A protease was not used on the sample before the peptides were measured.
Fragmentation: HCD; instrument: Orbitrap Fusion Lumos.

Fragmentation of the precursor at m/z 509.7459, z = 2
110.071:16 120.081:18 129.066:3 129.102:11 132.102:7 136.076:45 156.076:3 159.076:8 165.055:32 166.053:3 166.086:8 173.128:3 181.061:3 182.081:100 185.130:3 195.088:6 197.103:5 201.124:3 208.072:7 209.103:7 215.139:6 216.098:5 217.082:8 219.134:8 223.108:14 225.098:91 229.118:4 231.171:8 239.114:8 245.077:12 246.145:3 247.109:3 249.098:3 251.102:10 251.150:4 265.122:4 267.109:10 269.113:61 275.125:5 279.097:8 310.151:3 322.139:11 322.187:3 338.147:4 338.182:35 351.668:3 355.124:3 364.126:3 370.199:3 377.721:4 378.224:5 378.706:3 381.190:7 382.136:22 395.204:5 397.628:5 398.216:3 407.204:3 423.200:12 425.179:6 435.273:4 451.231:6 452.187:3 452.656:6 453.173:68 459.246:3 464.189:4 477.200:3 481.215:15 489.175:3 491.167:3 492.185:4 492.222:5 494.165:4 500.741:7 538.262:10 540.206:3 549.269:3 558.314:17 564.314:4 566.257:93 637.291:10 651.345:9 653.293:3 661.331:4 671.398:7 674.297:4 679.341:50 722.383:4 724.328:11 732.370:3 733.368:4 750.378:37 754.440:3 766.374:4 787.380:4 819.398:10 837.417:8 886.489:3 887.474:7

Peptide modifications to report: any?
None.

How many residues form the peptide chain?
Residues: 9.

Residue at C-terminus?
Tyrosine [Y].

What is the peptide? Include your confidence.
DEHALIASY - 99%

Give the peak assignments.
182.081 (y1), 269.113 (y2), 245.077 (b2), 382.136 (b3), 453.173 (b4), 566.257 (b5), 679.341 (b6), 750.378 (b7), 837.417 (b8), 251.102 (y2-H2O), 322.139 (y3-H2O), 378.706 (y7-H2O(2+)), 364.126 (b3-H2O), 661.331 (b6-H2O), 732.370 (b7-H2O), 819.398 (b8-H2O), 217.082 (a2), 425.179 (a4), 538.262 (a5), 651.345 (a6), 722.383 (a7), 500.741 (precursor-H2O(2+)), 159.076 (int(AS)), 185.130 (int(AL)), 209.103 (int(HA)), 239.114 (int(EH-CO)), 249.098 (int(EH-H2O)), 267.109 (int(EH)), 322.187 (int(HAL)), 338.147 (int(EHA)), 435.273 (int(HALI)), 451.231 (int(EHAL)), 110.071 (imm(H)), 136.076 (imm(Y))